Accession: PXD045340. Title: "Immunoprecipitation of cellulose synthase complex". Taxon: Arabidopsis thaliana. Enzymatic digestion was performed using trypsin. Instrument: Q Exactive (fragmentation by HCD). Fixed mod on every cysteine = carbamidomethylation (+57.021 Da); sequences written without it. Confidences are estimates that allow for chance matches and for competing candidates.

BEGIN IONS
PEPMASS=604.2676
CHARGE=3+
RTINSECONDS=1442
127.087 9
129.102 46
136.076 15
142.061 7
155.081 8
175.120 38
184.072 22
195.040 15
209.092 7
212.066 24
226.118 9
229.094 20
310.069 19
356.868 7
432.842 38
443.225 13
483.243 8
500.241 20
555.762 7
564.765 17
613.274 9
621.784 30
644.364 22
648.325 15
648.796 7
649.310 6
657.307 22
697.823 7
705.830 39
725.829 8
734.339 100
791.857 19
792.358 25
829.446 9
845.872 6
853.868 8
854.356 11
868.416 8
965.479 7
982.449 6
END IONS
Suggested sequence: NNDGPANENGYGGGYRR
Estimated confidence: secure, 99%
Chemical formula: C73H107N27O28 | Calculated mass: 1809.7779 Da | Observed mass: 1809.781 Da | Residues the ladder does not order: G10-R16
Annotation:
mz,ion
127.087,int(GP-CO)
136.076,imm. Y
155.081,int(GP)
175.120,y1
212.066,b2-NH3
226.118,int(GPA)
229.094,b2
443.225,y8(2+)
500.241,y9(2+)
555.762,y10-H2O(2+)
564.765,y10(2+)
613.274,y11-NH3(2+)
621.784,y11(2+)
648.325,y6-NH3
648.796,y12-NH3(2+)
657.307,y12(2+)
705.830,y13(2+)
725.829,y14-NH3(2+)
734.339,y14(2+)
791.857,y15(2+)
792.358,y15(2+) isotope
868.416,y8-NH3
982.449,y9-NH3